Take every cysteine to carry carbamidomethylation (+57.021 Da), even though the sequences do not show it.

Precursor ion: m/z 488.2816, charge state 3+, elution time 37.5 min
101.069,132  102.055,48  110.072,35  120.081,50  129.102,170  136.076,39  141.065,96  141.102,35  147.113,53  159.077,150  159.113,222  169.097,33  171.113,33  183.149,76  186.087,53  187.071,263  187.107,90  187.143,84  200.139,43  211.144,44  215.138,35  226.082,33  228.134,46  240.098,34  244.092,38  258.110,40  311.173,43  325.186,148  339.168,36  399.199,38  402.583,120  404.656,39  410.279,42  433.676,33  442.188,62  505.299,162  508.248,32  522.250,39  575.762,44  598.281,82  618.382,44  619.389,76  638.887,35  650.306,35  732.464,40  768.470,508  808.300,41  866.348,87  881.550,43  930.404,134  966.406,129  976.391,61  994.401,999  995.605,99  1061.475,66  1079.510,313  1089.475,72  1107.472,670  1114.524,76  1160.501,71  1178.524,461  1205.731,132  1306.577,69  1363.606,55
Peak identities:
y1	147.113
y7	768.470
y8	881.550
y9	995.605
y11	1205.731
y11 3+	402.583
y12 2+	638.887
b2	187.071
b3	258.110
y1-H2O	129.102
b3-H2O	240.098
a2	159.077
immonium E	102.055
Interpretation: GEAPLNIPGRPLTK [90%]
Calculated monoisotopic mass: 1461.8304 Da
Precursor error: -5.0 ppm
Share of listed intensity explained: 23%
Source protein: Amidohydrolase-related domain-containing protein (SMACR_02181, A0A8S8ZTF0)
Taxon: Sordaria macrospora
Neutral mass: 1461.823 Da
Residues the ladder does not order: G1-E2, P4-L5, P8-T13

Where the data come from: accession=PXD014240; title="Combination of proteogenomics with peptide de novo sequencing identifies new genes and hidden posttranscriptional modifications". Sample source (organism): Sordaria macrospora. Digestion: trypsin.